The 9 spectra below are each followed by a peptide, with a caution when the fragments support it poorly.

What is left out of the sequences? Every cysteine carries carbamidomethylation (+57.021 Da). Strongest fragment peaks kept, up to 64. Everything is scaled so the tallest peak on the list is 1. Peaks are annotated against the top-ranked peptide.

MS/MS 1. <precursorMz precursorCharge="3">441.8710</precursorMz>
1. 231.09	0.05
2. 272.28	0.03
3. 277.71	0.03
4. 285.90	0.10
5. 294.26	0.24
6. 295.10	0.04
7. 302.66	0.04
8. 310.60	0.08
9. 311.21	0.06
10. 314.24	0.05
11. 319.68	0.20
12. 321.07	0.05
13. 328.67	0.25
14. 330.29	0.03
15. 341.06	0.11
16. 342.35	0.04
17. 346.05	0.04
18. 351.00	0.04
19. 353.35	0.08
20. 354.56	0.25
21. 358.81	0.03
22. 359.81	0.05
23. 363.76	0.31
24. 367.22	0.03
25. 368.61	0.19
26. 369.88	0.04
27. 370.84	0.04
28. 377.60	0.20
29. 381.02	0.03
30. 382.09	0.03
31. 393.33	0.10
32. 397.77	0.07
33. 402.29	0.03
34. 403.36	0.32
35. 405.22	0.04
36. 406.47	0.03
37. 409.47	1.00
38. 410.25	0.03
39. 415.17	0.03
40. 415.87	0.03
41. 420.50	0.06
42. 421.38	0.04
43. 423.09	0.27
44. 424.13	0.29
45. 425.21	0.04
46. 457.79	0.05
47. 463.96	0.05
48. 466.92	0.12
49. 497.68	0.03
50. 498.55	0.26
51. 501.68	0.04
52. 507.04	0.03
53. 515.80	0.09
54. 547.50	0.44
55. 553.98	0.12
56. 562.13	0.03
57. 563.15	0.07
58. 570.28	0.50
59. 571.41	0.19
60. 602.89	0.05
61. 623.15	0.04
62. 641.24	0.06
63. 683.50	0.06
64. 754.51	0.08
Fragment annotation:
mz,ion
231.09,b2
272.28,b5-98^2+
285.90,y4^2+
294.26,y2
328.67,b6-98^2+
368.61,b6-18^2+
377.60,b6^2+
409.47,prec-98^3+
423.09,y3
466.92,b8-98^2+
498.55,y8-98^2+
515.80,b8^2+
547.50,y8^2+
553.98,b4
570.28,y4
571.41,y4 isotope
641.24,b5
Call: TES(ph)RSLFEFK
Posterior probability: 95%
Mods: phosphorylation on S3

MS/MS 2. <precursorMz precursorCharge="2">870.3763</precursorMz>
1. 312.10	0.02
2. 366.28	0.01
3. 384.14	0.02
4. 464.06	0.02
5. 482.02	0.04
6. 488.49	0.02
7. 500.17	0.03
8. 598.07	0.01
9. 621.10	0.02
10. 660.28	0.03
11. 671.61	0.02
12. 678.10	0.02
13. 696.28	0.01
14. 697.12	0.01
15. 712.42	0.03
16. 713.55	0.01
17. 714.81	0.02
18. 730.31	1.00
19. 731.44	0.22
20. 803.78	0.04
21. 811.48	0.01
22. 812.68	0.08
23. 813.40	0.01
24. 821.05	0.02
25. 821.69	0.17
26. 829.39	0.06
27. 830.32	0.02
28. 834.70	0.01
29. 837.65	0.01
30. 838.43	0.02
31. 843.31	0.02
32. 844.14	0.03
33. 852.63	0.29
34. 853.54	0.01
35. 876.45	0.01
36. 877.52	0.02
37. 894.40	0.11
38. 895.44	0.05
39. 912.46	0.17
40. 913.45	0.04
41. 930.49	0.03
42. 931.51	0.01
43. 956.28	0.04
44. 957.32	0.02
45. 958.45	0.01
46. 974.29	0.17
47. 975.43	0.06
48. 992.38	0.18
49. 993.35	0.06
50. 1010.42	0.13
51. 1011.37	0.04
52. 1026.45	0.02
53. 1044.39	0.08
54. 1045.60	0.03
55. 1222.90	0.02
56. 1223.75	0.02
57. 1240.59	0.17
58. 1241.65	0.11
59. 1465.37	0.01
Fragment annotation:
mz,ion
482.02,b5-18
500.17,b5
696.28,b7
714.81,y14^2+
730.31,y7
731.44,y7 isotope
813.40,b9-98
821.69,prec-98^2+
829.39,y8
830.32,y8 isotope
894.40,b9-17
895.44,b9-17 isotope
912.46,b10-98 or y9-18
930.49,y9
931.51,y9 isotope
992.38,b10-18
1010.42,b10
1011.37,b10 isotope
1044.39,y10
1240.59,y12
1241.65,y12 isotope
Call: SGS(ph)STPVNTVPENDGAK
Posterior probability: 60%
Could also be: S(ph)GSSTPVNTVPENDGAK (prob. 35%)

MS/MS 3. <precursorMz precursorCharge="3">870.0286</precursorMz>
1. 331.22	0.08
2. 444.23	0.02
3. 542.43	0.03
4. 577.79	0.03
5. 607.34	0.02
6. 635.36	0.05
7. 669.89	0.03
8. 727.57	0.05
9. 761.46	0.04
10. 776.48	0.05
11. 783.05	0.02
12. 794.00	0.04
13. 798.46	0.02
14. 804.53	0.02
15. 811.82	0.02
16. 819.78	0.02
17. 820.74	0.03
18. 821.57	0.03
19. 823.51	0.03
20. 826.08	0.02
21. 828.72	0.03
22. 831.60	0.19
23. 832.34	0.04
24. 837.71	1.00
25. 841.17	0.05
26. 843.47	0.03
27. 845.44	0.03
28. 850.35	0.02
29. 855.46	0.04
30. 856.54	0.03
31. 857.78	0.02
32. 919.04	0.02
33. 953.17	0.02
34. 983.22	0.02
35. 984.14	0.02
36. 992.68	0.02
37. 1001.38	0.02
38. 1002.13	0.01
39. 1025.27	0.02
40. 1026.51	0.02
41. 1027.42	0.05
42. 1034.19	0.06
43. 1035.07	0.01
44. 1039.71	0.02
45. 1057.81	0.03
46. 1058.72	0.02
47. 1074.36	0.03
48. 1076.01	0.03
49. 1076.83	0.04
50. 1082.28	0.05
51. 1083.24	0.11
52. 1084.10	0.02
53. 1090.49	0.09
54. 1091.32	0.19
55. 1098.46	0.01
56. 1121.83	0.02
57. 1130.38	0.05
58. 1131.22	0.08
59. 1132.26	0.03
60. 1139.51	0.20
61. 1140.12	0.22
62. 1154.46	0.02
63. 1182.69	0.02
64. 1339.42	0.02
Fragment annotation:
mz,ion
331.22,y3
444.23,y4
542.43,b11^2+
607.34,y5
776.48,b15^2+
831.60,y14^2+
837.71,prec-98^3+
855.46,y7
856.54,y7 isotope
1001.38,b19^2+
1034.19,b20-98^2+
1076.01,y19^2+
1083.24,b20^2+ or b11
1090.49,b21-98^2+
1091.32,y20-98^2+
1139.51,b21^2+
Call: GGDVESGKSEHADS(ph)DSDTFYIPSK
Posterior probability: 65%
Could also be: GGDVESGKSEHADSDS(ph)DTFYIPSK (prob. 30%)

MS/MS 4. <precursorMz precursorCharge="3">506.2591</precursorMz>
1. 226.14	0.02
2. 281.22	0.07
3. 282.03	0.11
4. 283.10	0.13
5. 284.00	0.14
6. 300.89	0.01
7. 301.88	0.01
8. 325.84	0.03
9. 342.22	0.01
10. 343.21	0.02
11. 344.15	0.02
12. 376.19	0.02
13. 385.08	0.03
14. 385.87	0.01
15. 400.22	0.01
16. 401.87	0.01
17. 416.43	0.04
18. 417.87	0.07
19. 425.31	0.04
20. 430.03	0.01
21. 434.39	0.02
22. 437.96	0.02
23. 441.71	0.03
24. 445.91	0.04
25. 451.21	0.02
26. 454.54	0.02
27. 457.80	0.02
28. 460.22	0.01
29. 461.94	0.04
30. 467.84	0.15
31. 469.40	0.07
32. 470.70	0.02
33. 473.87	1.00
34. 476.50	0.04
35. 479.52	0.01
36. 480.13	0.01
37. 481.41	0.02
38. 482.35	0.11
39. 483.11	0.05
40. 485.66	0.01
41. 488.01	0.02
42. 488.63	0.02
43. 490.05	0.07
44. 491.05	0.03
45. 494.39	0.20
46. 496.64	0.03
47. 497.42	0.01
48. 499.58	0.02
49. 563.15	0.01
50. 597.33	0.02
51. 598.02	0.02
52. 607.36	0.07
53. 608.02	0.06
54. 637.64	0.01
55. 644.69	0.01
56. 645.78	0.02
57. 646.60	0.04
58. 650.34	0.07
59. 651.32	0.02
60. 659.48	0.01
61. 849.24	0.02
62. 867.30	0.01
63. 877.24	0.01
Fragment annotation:
mz,ion
284.00,b8-18^3+
325.84,y6^2+
469.40,b10-98^2+
473.87,prec-98^3+
482.35,y4
597.33,y12-98^2+
650.34,y6
651.32,y6 isotope
Call: KPS(ph)RGSSSPAPLPR
Posterior probability: 60%
Could also be: KPSRGSSS(ph)PAPLPR (prob. 25%); KPSRGS(ph)SSPAPLPR (prob. 10%); KPSRGSS(ph)SPAPLPR (prob. 5%)

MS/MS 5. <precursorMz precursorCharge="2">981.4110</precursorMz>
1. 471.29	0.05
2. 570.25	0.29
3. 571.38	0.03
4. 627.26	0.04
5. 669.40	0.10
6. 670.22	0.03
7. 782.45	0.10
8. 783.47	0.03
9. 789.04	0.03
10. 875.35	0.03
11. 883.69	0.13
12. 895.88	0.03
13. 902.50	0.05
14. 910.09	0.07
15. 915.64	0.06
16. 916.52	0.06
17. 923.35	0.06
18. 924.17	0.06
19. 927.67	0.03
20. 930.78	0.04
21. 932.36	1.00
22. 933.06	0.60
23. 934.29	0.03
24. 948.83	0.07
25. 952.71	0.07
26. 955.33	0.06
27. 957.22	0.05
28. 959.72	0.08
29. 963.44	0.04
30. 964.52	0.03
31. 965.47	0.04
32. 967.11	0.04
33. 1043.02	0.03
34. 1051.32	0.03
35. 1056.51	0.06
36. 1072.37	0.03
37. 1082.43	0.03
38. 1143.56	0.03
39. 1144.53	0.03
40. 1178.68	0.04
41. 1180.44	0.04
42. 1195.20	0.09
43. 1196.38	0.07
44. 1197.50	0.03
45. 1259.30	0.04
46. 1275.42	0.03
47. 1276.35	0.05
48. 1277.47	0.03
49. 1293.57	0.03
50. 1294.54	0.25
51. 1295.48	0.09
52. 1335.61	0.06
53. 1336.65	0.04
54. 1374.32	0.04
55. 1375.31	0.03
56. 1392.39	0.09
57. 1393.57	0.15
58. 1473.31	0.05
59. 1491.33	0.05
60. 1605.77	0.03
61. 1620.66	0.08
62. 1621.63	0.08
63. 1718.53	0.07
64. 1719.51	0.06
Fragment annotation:
mz,ion
471.29,y4
570.25,y5
571.38,y5 isotope
669.40,y6
670.22,y6 isotope
782.45,y7
783.47,y7 isotope
902.50,y15^2+
932.36,prec-98^2+
1051.32,b9
1275.42,b11-18
1276.35,b11-17
1277.47,b11-17 isotope
1294.54,b12-98
1295.48,b12-98 isotope
1335.61,y11
1336.65,y11 isotope
1374.32,b12-18
1392.39,b12
1393.57,b13-98
1491.33,b13
1620.66,b15-98
1621.63,b15-98 isotope
1718.53,b15
1719.51,b15 isotope
Call: SAGES(ph)DS(ph)QEELVVNIPK
Posterior probability: 60%
Could also be: S(ph)AGESDS(ph)QEELVVNIPK (prob. 40%)

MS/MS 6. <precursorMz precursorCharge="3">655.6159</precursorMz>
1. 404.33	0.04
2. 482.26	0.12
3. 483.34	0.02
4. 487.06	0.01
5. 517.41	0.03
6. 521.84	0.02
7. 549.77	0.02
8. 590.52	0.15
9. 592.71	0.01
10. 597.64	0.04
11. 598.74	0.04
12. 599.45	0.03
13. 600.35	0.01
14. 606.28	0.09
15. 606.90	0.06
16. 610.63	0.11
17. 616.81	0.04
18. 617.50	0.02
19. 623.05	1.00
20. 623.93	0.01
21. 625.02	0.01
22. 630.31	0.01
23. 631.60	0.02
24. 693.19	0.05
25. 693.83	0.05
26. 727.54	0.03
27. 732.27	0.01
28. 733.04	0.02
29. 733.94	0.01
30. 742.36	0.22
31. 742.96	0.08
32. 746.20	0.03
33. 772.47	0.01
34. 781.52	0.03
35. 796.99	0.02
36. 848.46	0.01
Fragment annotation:
mz,ion
404.33,y4
482.26,b5
483.34,b5 isotope
517.41,y5
610.63,y11^2+
623.05,prec-98^3+
693.83,y12^2+
727.54,y7
742.36,y13^2+
746.20,b7
781.52,b14^2+
Call: AHGTDPS(ph)PPMS(ph)PILGATR
Posterior probability: 90%
Mods: phosphorylation on S7 and phosphorylation on S11

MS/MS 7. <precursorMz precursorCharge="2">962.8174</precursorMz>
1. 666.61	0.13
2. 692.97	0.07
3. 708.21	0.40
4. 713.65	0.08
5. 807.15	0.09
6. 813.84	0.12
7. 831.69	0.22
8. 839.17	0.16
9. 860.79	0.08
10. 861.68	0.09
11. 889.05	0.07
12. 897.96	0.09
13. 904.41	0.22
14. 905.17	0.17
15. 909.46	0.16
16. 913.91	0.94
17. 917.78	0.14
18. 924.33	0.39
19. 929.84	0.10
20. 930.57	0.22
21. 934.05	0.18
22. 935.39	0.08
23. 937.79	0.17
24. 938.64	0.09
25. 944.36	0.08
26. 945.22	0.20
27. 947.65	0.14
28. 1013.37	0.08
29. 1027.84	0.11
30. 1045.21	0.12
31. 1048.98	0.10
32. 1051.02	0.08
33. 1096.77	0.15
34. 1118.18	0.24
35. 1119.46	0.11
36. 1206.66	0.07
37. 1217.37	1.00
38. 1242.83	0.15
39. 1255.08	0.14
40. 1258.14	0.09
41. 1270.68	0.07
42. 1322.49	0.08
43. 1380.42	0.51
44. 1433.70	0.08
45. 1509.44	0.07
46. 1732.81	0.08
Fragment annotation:
mz,ion
708.21,y5
807.15,y6
913.91,prec-98^2+
1118.18,b9
1119.46,b10-98
1217.37,b10
1380.42,b11
1509.44,b12
Call: TFDELS(ph)DTEVYEDS(ph)D
Posterior probability: 55%
Could also be: T(ph)FDELSDTEVYEDS(ph)D (prob. 25%); TFDELSDT(ph)EVYEDS(ph)D (prob. 10%)

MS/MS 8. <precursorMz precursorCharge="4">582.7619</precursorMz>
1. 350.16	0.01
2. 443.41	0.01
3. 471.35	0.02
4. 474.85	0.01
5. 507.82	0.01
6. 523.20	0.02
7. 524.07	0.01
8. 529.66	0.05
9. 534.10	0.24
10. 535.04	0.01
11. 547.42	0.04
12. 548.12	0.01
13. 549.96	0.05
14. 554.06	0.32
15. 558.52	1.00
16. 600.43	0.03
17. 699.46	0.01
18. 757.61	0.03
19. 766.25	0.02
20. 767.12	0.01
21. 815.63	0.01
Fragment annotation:
mz,ion
554.06,y14-18^3+
558.52,prec-98^4+
600.43,y5
766.25,b13-98^2+
Call: HKKQELS(ph)DTS(ph)EGEVEARPK
Posterior probability: 60%
Could also be: HKKQELS(ph)DT(ph)SEGEVEARPK (prob. 20%); HKKQELSDT(ph)S(ph)EGEVEARPK (prob. 5%)

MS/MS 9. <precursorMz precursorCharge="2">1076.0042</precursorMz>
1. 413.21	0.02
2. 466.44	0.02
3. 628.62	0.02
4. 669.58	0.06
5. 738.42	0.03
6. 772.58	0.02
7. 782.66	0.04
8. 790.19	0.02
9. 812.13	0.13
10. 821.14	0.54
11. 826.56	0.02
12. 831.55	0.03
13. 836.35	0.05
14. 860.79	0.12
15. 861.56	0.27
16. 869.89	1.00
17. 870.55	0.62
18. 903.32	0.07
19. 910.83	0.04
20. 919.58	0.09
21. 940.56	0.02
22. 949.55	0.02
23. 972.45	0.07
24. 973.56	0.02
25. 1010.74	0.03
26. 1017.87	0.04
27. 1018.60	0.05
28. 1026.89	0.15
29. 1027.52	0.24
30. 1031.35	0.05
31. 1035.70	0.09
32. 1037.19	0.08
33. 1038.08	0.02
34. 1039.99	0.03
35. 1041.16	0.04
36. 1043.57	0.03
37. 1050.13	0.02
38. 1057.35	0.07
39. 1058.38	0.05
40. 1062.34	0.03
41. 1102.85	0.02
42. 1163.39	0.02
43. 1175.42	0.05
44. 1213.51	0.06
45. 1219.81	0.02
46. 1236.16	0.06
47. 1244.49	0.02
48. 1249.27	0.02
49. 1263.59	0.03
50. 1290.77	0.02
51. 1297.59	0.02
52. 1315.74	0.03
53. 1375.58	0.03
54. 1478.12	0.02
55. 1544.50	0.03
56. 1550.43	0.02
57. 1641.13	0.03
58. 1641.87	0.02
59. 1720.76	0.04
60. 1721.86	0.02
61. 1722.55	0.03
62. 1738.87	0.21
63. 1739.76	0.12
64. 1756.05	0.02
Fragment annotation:
mz,ion
669.58,y6
738.42,y7-98
772.58,y14-98^2+
821.14,y15-98^2+ or y14^2+
836.35,y7
860.79,y15-18^2+
869.89,y15^2+
919.58,y16^2+
949.55,y8
1175.42,y10
1244.49,y11-98
1315.74,b12
1544.50,y13
1720.76,y15-18
1738.87,y15
Call: VTLVPPSDS(ph)PELS(ph)PINTPK
Posterior probability: 70%
Could also be: VTLVPPS(ph)DSPELS(ph)PINTPK (prob. 15%); VTLVPPSDS(ph)PELSPINT(ph)PK (prob. 10%)

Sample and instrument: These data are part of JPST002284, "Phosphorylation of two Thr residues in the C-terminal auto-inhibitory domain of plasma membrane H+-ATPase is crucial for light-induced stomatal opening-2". Material from Arabidopsis thaliana was analysed. The protease used was trypsin. Spectrometer: LTQ Orbitrap. The fragment scans are low resolution (about ±0.5 m/z).